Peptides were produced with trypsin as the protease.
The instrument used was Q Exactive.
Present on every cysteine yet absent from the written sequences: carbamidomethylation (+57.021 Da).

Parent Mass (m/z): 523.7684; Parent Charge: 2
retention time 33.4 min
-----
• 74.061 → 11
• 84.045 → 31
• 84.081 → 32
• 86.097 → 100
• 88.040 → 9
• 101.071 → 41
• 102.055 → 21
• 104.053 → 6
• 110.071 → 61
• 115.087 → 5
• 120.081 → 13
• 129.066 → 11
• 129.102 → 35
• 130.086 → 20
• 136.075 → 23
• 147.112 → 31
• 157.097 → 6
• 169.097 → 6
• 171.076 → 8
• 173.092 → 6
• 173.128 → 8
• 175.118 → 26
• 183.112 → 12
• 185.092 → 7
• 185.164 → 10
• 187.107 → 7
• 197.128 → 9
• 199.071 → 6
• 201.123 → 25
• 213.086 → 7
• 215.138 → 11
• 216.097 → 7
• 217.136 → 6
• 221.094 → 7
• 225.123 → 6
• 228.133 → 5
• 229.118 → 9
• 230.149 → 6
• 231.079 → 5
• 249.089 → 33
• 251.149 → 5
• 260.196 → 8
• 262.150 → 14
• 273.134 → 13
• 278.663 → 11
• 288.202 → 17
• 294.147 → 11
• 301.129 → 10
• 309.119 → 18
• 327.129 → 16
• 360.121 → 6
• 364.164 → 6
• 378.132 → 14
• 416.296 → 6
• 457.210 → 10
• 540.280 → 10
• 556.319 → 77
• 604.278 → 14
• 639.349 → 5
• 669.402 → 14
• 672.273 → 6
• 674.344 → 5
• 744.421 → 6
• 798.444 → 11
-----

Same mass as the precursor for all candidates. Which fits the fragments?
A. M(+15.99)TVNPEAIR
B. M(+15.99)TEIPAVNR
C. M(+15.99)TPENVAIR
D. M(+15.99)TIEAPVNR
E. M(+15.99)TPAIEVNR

Answer: B

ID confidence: 0.99
Fragment ions:
| m/z | ion |
|---|---|
| 86.097 | Imm-L/I |
| 556.319 | y5+ |
| 249.089 | b2+ |
| 84.045 | Imm-E-H2O |
| 175.118 | y1+ |
| 102.055 | Imm-E |
| 378.132 | b3+ |
| 669.402 | y6+ |
| 74.061 | Imm-T |
| 278.663 | y5++ |
| 798.444 | y7+ |
| 185.092 | b2-CH4SO+ |
| 221.094 | a2+ |
| 360.121 | b3-H2O+ |
| 104.053 | Imm-M |
| 231.079 | b2-H2O+ |